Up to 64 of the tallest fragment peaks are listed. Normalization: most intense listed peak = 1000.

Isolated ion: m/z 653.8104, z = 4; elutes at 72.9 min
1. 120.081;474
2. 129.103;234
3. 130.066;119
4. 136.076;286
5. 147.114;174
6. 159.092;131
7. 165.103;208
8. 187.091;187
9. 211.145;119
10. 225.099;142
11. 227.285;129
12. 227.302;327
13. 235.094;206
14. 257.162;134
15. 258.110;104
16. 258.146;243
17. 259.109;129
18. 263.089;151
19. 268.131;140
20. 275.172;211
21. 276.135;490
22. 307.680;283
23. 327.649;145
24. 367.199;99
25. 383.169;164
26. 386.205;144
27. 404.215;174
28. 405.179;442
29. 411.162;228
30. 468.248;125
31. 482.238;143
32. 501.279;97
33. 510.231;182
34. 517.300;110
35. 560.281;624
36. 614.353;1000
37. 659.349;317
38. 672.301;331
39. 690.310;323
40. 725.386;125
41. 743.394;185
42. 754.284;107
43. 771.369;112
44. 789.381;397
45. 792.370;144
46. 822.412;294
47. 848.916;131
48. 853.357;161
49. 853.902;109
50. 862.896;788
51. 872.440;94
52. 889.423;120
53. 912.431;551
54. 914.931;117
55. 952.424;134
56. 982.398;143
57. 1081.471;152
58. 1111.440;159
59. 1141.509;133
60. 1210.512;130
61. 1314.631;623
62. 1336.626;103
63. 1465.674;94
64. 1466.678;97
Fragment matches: y(1) +K = 147.114; y(2) +Q = 275.172; y(3) +E = 404.215; y(4) +L = 517.300; y(5) +P = 614.353; y(5)++ = 307.680; y(6) +E = 743.394; y(7) +E = 872.440; y(11) = 1314.631; y(15)++ = 862.896; y(16)++ +V = 912.431; b(2) +FQ = 276.135; b(3) +E = 405.179; b(6) +PST = 690.310; b(7) +V = 789.381; y(1)-H2O = 129.103; y(2)-H2O = 257.162; y(2)-NH3 = 258.146; y(3)-H2O = 386.205; y(6)-H2O = 725.386; b(2)-NH3 = 259.109; b(6)-H2O = 672.301; b(7)-H2O = 771.369; internal-PL = 211.145; internal-SH = 225.099; internal-QE = 258.110; internal-GESH = 411.162; internal-PLEQ = 468.248; imm(F) = 120.081
Candidate peptides:
1. FQEPSTVVGESHPMDVEEPLEQK | very high
PTMs: none; Molecular formula: C113H174N28O41S; Monoisotopic mass: 2611.2112 Da; Mass error: +0.5 ppm; Explained intensity: 59%; Cleavages seen: 13 of 22; Precursor neutral mass: 2611.212 Da

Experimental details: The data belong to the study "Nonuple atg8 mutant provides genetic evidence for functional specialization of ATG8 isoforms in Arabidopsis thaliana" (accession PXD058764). The sample comes from Arabidopsis thaliana. Proteins were proteolysed with trypsin. Acquired on Orbitrap Exploris 480 with HCD.